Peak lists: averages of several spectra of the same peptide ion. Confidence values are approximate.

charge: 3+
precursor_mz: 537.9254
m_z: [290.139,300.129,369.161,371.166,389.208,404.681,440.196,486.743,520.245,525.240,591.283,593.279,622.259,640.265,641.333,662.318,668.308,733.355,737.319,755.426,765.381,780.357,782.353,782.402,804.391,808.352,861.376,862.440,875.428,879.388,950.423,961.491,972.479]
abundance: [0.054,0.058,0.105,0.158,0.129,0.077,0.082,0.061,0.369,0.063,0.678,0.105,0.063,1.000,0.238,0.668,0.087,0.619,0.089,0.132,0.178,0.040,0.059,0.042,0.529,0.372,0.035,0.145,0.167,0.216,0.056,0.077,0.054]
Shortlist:
1. MPAAPGDPAAAAAMVDR	very strong
Modifications: none
Share of listed intensity explained: 80%
Protein: Caffeic acid 3-O-methyltransferase (COMT, Q06509)
Location: 65-81
Residues the ladder does not order: M1-A3, P5-G6, D16-R17
Fragment assignments: 290.139 -> y2, 300.129 -> b3, 371.166 -> b4, 389.208 -> y3, 486.743 -> y10(2+), 520.245 -> y4, 525.240 -> b6, 591.283 -> y5, 622.259 -> b7-18, 640.265 -> b7, 662.318 -> y6, 733.355 -> y7, 737.319 -> b8, 780.357 -> a9, 804.391 -> y8, 808.352 -> b9, 861.376 -> b10-18, 875.428 -> y9, 879.388 -> b10, 950.423 -> b11, 972.479 -> y10

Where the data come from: The sample was prepared from Zea mays. MS/MS fragmentation: CID.